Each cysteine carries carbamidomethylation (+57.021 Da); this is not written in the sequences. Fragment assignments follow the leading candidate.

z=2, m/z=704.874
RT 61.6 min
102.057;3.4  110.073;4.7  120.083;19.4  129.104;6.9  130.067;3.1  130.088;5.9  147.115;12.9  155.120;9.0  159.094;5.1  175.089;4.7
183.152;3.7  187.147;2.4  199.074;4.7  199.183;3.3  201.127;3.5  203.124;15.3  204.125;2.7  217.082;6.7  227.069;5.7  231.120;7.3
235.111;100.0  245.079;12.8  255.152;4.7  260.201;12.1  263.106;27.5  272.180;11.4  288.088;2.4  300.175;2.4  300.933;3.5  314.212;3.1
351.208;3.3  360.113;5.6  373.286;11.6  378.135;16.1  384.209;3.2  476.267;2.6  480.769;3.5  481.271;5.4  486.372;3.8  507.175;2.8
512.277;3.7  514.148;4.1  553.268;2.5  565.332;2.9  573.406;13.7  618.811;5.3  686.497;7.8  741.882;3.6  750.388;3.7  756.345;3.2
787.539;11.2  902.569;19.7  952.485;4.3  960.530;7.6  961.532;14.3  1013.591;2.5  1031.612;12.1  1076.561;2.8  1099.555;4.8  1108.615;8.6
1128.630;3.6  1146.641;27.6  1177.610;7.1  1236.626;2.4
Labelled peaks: 102.06 = E immonium; 120.08 = F immonium; 129.10 = y(1)-H2O; 130.09 = y(1)-NH3; 147.12 = y(1); 201.13 = internal-LS; 235.11 = a(2); 260.20 = y(2); 263.11 = b(2); 314.21 = internal-LSI; 373.29 = y(3); 378.14 = b(3); 486.37 = y(4); 507.18 = b(4); 573.41 = y(5); 686.50 = y(6); 787.54 = y(7); 902.57 = y(8); 1031.61 = y(9); 1128.63 = y(10)-H2O; 1146.64 = y(10)
Putative peptide: DFDEDTLSIILK (confidence 0.99)
Molecular formula: C63H101N13O23
Monoisotopic mass: 1407.7133 Da
Matched intensity: 59%
Protein match: Putative aldehyde dehydrogenase AldA (BTBSAS_90104, A0A1D2JTI4)
Location: 131-142
Neutral mass: 1407.733 Da
Order not shown by the fragments: D1-F2
Probably co-isolated: EDGDDVFVHFSAIQSDGFK (3+), giving 245.08 = b(2); 351.21 = y(3); 553.27 = y(5); 952.49 = y(9); 1099.56 = y(10); 1236.63 = y(11)

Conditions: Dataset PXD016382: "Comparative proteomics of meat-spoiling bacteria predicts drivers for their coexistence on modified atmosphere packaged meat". The sample: material: bacterial cells; medium: meat simulation medium; time: exponential growth phase. The protein sample was treated with trypsin for digestion. Setup: Q Exactive HF-X, HCD.